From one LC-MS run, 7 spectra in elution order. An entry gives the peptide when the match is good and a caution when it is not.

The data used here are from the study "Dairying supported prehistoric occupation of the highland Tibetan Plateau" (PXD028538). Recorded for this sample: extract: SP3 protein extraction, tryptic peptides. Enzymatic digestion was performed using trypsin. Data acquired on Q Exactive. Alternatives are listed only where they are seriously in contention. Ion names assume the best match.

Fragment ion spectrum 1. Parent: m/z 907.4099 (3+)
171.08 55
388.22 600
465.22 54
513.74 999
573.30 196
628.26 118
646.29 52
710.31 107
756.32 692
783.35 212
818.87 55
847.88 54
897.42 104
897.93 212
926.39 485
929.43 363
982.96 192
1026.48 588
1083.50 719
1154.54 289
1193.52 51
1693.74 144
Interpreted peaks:
* 1693.74 = y15
* 1193.52 = y21-H2O++
Sequence: TVDGVNNYYDNPNLKDSEEGSFNK selected as M+1
Confidence in the match: outside chance

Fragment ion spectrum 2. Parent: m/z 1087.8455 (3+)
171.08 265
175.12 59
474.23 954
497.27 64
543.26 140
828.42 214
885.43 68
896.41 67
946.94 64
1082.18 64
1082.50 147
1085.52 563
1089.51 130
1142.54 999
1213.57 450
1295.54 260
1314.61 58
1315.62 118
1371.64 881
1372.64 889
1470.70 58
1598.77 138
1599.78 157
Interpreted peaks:
* 175.12 = y1
* 474.23 = y4
* 828.42 = y8
* 885.43 = y9
* 1085.52 = y11
* 543.26 = y11++
* 1142.54 = y12
* 1213.57 = y13
* 1314.61 = y14
* 1371.64 = y15
* 1470.70 = y16
* 1598.77 = y18
* 171.08 = b2
* 1295.54 = b14
* 896.41 = b20++
* 497.27 = P[Oxidation]GVVGA internal
* 1372.64 = y15 M+1
* 1599.78 = y18 M+1
Sequence: GP[Oxidation]SGP[Oxidation]P[Oxidation]GPDGNKGEP[Oxidation]GVVGAVGTAGP[Oxidation]SGPSGLP[Oxidation]GER
Confidence in the match: outside chance
Competing matches: GP[Oxidation]SGPP[Oxidation]GP[Oxidation]DGNKGEP[Oxidation]GVVGAVGTAGP[Oxidation]SGPSGLP[Oxidation]GER [outside chance]

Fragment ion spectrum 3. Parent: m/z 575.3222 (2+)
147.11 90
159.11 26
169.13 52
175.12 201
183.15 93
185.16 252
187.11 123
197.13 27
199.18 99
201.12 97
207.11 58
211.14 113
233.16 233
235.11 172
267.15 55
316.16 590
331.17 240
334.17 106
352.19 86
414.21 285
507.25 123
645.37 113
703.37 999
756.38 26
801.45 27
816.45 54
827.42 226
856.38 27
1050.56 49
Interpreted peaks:
* 147.11 = y1
* 507.25 = y4
* 703.37 = y6
* 352.19 = y6++
* 816.45 = y7
* 1050.56 = y9
* 187.11 = b2
* 334.17 = b3
* 801.45 = b8
* 331.17 = y2-H2O
* 316.16 = b3-H2O
* 159.11 = a2
* 169.13 = PV-CO internal
* 183.15 = IP-CO internal
* 197.13 = PV internal
* 207.11 = SF-CO internal
* 211.14 = IP internal
* 235.11 = SF internal
Sequence: VSFIPVSAW[Oxidation]K
Confidence in the match: probable
Chemical formula: C56H84N12O14; Explained intensity: 65%; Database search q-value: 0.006

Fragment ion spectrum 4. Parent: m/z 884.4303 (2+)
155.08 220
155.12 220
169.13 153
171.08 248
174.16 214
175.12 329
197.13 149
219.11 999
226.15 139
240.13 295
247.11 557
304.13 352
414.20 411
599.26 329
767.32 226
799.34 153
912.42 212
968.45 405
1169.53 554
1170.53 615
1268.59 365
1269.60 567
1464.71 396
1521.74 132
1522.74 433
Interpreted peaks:
* 599.26 = y5
* 799.34 = y7
* 912.42 = y8
* 1169.53 = y10
* 1268.59 = y11
* 1464.71 = y13
* 1521.74 = y14
* 247.11 = b2
* 304.13 = b3
* 240.13 = b3-CH4SO
* 219.11 = a2
* 155.08 = GP internal
* 169.13 = PV-CO internal
* 197.13 = PV internal
* 1170.53 = y10 M+1
* 1269.60 = y11 M+1
Sequence: M[Oxidation]VGPVVEQIAQ[Deamidated]SYSDK
Confidence in the match: probable
Chemical formula: C76H122N18O28S; Explained intensity: 70%; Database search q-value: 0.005

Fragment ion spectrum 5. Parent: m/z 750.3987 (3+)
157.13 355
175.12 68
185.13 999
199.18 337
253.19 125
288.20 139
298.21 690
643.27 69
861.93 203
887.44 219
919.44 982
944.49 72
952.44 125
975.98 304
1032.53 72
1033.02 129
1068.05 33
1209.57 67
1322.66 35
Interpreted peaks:
* 175.12 = y1
* 288.20 = y2
* 952.44 = y8
* 1209.57 = y10
* 1322.66 = y11
* 861.93 = y15++
* 919.44 = y16++
* 975.98 = y17++
* 1032.53 = y18++
* 1068.05 = y19++
* 185.13 = b2
* 298.21 = b3
* 887.44 = y16-CH4SO++
* 157.13 = a2
* 1033.02 = y18++ M+1
Sequence: IALIN[Deamidated]SALEIEKTEM[Oxidation]SAEIR selected as M+1
Confidence in the match: probable
Chemical formula: C96H166N24O35S; Explained intensity: 88%

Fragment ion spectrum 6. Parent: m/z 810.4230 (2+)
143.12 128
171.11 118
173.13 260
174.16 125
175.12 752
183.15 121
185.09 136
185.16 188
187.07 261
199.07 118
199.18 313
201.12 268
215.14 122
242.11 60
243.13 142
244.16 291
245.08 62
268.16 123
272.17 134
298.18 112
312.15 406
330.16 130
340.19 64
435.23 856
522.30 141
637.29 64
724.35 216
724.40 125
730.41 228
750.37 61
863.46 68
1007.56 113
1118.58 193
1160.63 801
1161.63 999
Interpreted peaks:
* 175.12 = y1
* 272.17 = y2
* 435.23 = y3
* 637.29 = y5
* 750.37 = y6
* 863.46 = y7
* 1160.63 = y10
* 330.16 = b3
* 199.07 = b2-H2O
* 312.15 = b3-H2O
* 173.13 = SL-CO internal
* 185.09 = PS internal
* 201.12 = SL internal
* 215.14 = LE-CO internal
* 243.13 = LE internal
* 298.18 = PSL internal
* 340.19 = LEP internal
* 1161.63 = y10 M+1
Sequence: ESLEPSLILSDYPR selected as M+1
Confidence in the match: secure
Chemical formula: C72H115N17O25; Explained intensity: 66%

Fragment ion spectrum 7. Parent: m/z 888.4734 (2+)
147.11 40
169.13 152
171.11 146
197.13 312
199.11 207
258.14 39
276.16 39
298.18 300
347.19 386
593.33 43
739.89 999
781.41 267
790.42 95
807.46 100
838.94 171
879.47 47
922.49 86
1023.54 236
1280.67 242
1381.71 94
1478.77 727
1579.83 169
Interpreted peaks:
* 147.11 = y1
* 807.46 = y7
* 922.49 = y8
* 1023.54 = y9
* 1280.67 = y12
* 1381.71 = y13
* 1478.77 = y14
* 739.89 = y14++
* 1579.83 = y15
* 790.42 = y15++
* 838.94 = y16++
* 197.13 = b2
* 298.18 = b3
* 781.41 = y15-H2O++
* 169.13 = a2
* 879.47 = parent-H2O++
* 171.11 = AV internal
* 199.11 = PT internal
* 258.14 = GSI internal
Sequence: VPTPTGSITN[Deamidated]LYAVVDK
Confidence in the match: secure
Chemical formula: C80H130N18O27; Explained intensity: 90%; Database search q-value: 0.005